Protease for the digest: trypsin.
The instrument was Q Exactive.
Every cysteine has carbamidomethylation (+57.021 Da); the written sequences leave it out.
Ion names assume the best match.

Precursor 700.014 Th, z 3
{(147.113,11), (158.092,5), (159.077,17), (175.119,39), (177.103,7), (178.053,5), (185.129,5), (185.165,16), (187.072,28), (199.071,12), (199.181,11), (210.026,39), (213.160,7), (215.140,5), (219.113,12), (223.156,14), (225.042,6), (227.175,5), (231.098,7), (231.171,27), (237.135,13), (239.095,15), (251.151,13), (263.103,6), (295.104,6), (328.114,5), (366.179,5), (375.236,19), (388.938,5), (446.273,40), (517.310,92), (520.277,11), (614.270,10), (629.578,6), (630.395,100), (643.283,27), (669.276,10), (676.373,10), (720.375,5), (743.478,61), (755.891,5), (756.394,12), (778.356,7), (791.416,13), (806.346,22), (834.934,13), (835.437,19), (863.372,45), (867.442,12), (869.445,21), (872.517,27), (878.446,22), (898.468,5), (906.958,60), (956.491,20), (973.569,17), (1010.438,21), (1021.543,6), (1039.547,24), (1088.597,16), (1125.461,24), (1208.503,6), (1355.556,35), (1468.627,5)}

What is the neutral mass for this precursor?
2097.020 Da; that is (m/z − 1.00728) times 3.

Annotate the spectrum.
mz,ion
175.119,y1
375.236,y3
446.273,y4
517.310,y5
630.395,y6
743.478,y7
872.517,y8
973.569,y9
1088.597,y10
251.151,b2
643.283,b5
806.346,b6
863.372,b7
1010.438,b8
1125.461,b9
1355.556,b11
1468.627,b12
158.092,y1-17
1208.503,b10-18
669.276,b11-18^2+
223.156,a2
778.356,a6
159.077,int. AS
185.129,int. LA
199.181,int. IL-28
227.175,int. IL
231.098,int. TE
263.103,int. FD

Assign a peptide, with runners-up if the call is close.
HIYDNYGFDTEILAASIR 0.99

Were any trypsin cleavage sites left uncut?
No, none.

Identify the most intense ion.
m/z 630.395 represents y6, namely the last 6 residues (LAASIR), charge 1+.